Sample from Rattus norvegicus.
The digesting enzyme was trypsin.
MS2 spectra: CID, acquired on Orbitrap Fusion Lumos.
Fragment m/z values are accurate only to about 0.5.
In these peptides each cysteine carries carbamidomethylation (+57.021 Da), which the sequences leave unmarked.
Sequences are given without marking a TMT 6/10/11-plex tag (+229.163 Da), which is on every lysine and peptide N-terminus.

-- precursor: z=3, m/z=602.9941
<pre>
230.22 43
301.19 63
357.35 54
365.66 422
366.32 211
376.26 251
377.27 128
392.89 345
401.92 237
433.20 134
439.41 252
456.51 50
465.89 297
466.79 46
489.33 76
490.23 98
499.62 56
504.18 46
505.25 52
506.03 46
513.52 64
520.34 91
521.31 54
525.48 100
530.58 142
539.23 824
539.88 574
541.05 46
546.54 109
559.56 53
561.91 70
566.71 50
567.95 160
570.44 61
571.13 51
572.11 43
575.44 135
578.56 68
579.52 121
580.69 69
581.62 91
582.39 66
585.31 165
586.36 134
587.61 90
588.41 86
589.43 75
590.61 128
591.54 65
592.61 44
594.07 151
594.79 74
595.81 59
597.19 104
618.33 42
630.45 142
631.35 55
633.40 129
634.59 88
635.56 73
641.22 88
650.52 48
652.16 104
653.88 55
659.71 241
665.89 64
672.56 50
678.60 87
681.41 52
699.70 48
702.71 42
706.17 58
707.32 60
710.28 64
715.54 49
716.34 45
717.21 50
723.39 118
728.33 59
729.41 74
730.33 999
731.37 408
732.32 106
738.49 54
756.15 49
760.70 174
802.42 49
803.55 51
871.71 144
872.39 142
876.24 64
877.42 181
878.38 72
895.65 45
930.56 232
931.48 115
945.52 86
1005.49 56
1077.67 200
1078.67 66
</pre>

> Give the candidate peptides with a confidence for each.
LSTVTAQFPGACGLR, very high, 99%

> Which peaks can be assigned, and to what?
365.66 y7 2+
439.41 y8 2+
465.89 b7 2+
505.25 y4
539.23 b8 2+ or y10 2+
597.19 parent-H2O 3+
630.45 b4
631.35 b4 isotope
633.40 y6
652.16 b11 2+
730.33 y7
760.70 b13 2+
802.42 b6
877.42 y8
878.38 y8 isotope
930.56 b7
931.48 b7 isotope
1005.49 y9
1077.67 b8
1078.67 b8 isotope

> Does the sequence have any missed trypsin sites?
There are none.

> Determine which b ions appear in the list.
b4, b6, b7, b8, b11 and b13.

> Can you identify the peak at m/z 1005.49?
Ion y9 is the peak at m/z 1005.49: the last 9 residues (QFPGACGLR), charge 1+.

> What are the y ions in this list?
y4, y6, y7, y8 and y9.